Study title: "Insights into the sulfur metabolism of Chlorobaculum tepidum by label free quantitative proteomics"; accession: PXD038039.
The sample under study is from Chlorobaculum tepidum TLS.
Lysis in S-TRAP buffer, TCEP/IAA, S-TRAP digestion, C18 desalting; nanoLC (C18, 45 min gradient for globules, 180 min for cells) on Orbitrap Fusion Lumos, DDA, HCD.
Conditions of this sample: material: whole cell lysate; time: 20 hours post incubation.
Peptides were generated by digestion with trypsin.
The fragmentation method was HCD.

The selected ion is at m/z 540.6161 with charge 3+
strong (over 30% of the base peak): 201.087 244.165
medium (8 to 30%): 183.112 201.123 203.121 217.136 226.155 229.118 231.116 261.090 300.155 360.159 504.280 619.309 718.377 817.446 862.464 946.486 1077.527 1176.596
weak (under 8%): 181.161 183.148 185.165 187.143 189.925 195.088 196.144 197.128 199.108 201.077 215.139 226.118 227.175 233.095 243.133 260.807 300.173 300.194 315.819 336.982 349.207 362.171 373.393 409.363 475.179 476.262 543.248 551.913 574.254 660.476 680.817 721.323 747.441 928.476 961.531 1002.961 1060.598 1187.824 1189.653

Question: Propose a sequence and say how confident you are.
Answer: AEVMEVVDFLKDPK
How sure: 99%

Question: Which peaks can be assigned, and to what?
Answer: b2 (201.087) | y2-H2O (226.155) | y2 (244.165) | b3 (300.155) | internal EVM (360.159) | internal VDF (362.171) | internal DFLK (504.280) | y6 (747.441) | y7 (862.464) | y8 (961.531) | y9 (1060.598) | y10 (1189.653)

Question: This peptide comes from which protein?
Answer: ATP-dependent zinc metalloprotease FtsH (ftsH-1, Q8KG41), residues 207 to 220.